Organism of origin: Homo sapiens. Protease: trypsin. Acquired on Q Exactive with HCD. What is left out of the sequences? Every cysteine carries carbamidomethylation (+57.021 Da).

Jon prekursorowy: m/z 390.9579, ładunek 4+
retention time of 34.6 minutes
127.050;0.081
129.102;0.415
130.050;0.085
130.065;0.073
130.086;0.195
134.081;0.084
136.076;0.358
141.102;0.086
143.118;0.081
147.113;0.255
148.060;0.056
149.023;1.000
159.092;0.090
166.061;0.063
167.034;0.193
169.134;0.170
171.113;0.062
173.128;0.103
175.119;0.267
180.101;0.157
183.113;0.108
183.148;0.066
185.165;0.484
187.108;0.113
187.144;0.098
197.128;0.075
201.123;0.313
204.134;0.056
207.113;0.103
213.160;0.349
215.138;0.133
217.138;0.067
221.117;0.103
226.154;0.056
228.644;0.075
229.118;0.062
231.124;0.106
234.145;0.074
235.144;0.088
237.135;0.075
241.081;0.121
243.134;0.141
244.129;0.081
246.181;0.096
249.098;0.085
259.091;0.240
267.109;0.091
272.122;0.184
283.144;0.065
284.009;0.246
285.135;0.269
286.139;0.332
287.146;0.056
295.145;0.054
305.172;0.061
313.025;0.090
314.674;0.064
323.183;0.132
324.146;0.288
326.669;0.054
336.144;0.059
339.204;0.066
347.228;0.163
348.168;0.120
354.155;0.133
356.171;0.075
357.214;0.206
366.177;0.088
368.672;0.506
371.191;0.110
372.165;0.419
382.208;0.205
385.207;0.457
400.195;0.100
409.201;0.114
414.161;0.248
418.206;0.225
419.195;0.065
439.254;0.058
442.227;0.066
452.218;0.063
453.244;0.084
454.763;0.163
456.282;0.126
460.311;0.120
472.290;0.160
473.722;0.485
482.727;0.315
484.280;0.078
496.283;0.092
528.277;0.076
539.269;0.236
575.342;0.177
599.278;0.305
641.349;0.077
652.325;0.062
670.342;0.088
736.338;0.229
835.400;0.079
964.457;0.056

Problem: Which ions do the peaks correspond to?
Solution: y1+ 148.060, y3+ 414.161, y5+ 599.278, y6+ 736.338, y6++ 368.672, y7+ 835.400, y7++ 418.206, y8++ 482.727, y9++ 539.269, b2+ 213.160, b4+ 385.207, b5+ 484.280, y1-H2O+ 130.050, y2-H2O+ 259.091, y7-H2O++ 409.201, y8-H2O++ 473.722, a2+ 185.165, a4+ 357.214, a5+ 456.282, GDV internal 272.122, LGD internal 286.139, HGK internal 323.183, EVH-H2O internal 348.168, EVH internal 366.177

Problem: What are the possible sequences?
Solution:
- VLGDVIEVHGKHEE | 0.99